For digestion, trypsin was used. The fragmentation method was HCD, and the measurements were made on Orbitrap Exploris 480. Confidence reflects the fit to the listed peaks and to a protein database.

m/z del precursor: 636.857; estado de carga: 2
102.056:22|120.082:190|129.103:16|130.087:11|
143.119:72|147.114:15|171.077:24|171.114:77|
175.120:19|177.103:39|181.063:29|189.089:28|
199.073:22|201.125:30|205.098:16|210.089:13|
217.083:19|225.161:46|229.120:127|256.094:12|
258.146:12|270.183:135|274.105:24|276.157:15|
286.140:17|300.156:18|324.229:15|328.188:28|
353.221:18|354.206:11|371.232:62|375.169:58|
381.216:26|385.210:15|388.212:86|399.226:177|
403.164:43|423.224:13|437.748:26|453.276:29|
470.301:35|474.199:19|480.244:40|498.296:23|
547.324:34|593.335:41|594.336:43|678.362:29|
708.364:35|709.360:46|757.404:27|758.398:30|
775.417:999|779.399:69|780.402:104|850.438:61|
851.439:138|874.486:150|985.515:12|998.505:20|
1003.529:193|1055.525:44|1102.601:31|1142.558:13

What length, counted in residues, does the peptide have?
12 residues.

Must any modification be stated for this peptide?
No, none.

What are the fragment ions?
775.417 (y7) | 1003.529 (y9) | 399.226 (b4) | 874.486 (y8) | 270.183 (b3) | 229.120 (internal VE) | 388.212 (y7²⁺) | 171.114 (b2) | 143.119 (a2) | 371.232 (a4) | 470.301 (a5) | 547.324 (y5) | 1102.601 (y10) | 201.125 (internal VE-CO) | 758.398 (y7-NH3) | 678.362 (y6) | 328.188 (internal VEV) | 757.404 (y7-H2O) | 381.216 (b4-H2O) | 437.748 (y8²⁺) | 498.296 (b5) | 102.056 (immonium E) | 175.120 (y1) | 985.515 (b10)

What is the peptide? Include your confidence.
GLVEVPMGTTLR
Estimated probability: 99%

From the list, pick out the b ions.
b2, b3, b4, b5 and b10.